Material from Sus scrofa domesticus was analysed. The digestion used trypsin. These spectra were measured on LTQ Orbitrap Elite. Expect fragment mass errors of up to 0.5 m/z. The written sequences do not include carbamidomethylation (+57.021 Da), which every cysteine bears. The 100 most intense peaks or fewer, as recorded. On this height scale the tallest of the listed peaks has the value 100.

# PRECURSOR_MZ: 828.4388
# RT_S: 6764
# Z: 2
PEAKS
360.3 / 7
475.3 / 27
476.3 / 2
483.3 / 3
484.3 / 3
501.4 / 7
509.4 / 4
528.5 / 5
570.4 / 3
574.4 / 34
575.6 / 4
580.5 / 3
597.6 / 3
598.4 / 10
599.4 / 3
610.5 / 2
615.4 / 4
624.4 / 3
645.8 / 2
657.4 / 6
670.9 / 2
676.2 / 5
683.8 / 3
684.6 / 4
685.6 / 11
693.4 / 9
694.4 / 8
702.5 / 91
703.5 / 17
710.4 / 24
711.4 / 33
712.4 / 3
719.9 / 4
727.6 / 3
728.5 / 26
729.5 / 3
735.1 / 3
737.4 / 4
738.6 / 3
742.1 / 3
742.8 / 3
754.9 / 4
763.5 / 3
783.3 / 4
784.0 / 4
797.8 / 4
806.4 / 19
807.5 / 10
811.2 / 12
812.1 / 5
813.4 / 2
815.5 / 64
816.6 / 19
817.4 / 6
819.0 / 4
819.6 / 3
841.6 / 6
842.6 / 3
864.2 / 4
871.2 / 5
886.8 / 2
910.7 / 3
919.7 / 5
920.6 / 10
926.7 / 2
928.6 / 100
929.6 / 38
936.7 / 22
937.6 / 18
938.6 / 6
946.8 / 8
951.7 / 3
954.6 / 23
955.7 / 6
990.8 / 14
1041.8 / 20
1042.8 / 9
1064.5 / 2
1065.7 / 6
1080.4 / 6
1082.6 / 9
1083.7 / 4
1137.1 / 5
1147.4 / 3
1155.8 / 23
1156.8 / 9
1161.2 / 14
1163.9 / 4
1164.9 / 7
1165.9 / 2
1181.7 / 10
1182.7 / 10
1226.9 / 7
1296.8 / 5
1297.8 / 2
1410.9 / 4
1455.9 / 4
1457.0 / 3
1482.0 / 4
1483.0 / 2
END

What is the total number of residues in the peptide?
The peptide has 15 residues.

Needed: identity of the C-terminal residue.
R (arginine).

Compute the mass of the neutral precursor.
1654.863 Da, the result of (m/z minus 1.00728) times 2.

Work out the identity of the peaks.
360.3 y3 +NAR, 475.3 y4 +D, 574.4 y5 +V, 702.5 y6 +Q, 815.5 y7 +I, 928.6 y8 +L, 1041.8 y9 +I, 1155.8 y10 +N, 1226.9 y11 +A, 1455.9 y13 +DN, 501.4 b5, 615.4 b6 +N, 728.5 b7 +I, 841.6 b8 +L, 954.6 b9 +I, 1082.6 b10 +Q, 1181.7 b11 +V, 1296.8 b12 +D, 1410.9 b13 +N, 1482.0 b14 +A, 910.7 y8-H2O, 483.3 b5-H2O, 598.4 b6-NH3, 710.4 b7-H2O, 711.4 b7-NH3, 936.7 b9-H2O, 1065.7 b10-NH3, 926.7 a9, 819.6 p-H2O++, 476.3 y4 13C, 575.6 y5 13C, 599.4 b6-NH3 13C, 703.5 y6 13C, 712.4 b7-NH3 13C, 729.5 b7 13C, 816.6 y7 13C, 842.6 b8 13C, 929.6 y8 13C, 955.7 b9 13C, 1042.8 y9 13C, 1083.7 b10 13C, 1156.8 y10 13C, 1297.8 b12 13C, 1457.0 y13 13C, 1483.0 b14 13C

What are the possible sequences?
TVDNANILIQVDNAR
Estimated probability: 99%

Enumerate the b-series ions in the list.
b5, b6, b7, b8, b9, b10, b11, b12, b13 and b14.

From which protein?
Keratin, type I cytoskeletal 10 (KRT10, I3LDS3), residues 226 to 240 (other genes whose proteins hold it: 12).

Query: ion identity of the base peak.
It is y8 at m/z 928.6: the last 8 residues (LIQVDNAR), charge 1+.